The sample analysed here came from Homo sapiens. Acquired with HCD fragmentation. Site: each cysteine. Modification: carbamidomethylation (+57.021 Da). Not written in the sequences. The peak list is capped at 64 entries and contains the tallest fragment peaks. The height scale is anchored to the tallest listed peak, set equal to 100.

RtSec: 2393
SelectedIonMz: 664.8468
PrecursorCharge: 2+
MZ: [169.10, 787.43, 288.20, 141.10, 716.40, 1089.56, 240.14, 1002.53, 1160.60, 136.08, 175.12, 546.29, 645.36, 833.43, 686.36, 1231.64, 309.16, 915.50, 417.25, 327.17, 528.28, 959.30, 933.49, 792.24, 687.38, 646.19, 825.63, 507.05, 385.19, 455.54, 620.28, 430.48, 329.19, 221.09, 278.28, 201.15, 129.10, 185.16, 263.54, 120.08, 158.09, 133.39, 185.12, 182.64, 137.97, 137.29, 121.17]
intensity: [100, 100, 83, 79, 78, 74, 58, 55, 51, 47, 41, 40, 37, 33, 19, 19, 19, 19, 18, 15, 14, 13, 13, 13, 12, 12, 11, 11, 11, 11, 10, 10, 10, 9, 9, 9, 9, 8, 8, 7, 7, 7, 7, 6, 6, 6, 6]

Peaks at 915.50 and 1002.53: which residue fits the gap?
The spacing comes out at 87.03. That corresponds to serine (S), residue mass 87.03.

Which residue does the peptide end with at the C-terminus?
Arginine, symbol R.

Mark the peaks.
| m/z | ion |
|---|---|
| 141.10 | a2+ |
| 158.09 | y1-NH3+ |
| 169.10 | b2+ |
| 175.12 | y1+ |
| 240.14 | b3+ |
| 288.20 | y2+ |
| 309.16 | b4-H2O+ |
| 327.17 | b4+ |
| 417.25 | y3+ |
| 528.28 | y4-H2O+ |
| 546.29 | y4+ |
| 645.36 | y5+ |
| 716.40 | y6+ |
| 787.43 | y7+ |
| 915.50 | y8+ |
| 1002.53 | y9+ |
| 1089.56 | y10+ |
| 1160.60 | y11+ |
| 1231.64 | y12+ |

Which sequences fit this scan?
{"PAASSQAAVEELR": 0.99}

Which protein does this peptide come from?
SH3 domain-containing kinase-binding protein 1 (SH3KBP1, Q96B97), residues 601 to 613.